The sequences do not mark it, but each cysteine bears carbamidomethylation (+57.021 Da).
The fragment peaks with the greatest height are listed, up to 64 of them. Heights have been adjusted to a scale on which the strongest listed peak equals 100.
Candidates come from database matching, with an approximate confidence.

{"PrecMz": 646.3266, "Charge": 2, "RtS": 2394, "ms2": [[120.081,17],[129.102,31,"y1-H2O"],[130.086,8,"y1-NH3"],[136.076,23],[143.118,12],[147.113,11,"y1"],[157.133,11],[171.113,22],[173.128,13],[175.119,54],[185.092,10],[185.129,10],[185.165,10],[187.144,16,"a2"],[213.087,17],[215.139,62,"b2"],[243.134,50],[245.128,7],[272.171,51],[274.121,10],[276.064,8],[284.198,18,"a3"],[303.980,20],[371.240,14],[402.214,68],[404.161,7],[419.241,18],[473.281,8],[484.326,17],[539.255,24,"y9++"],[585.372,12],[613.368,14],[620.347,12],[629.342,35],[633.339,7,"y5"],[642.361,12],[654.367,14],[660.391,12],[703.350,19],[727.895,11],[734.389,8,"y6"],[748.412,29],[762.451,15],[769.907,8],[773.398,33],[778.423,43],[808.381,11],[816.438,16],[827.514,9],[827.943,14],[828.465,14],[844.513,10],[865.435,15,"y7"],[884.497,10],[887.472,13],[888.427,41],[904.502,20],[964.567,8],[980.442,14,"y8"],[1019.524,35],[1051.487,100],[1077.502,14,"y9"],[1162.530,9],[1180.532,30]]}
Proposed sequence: ITPDMTLQNMK (99%)
Elemental formula: C54H94N14O18S2; Monoisotopic mass: 1290.6312 Da; Bonds covered: 6 of 10; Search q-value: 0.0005; Stretches of unproven order: I1-T2, L7-M10
Probable second peptide in the scan: IEYDCELVPR, charge 2, m/z 647.31; its peaks: y1 175.12, b2 243.13, y2 272.17, y3 371.24, y4 484.33, y5 613.37, y6 773.40, y7 888.43, y8 1051.49, y9 1180.53

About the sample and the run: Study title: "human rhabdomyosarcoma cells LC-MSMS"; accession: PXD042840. This one is from Homo sapiens. Recorded for this sample: strain: RD cell line; EV-A71 strain H; material: cells; medium: DMEM with 2% FBS; treatment: EV-A71 infection + vehicle (PBS); dose: MOI 0.01; time: 24 h. The digestion used trypsin. Spectra were recorded on Q Exactive HF using HCD fragmentation.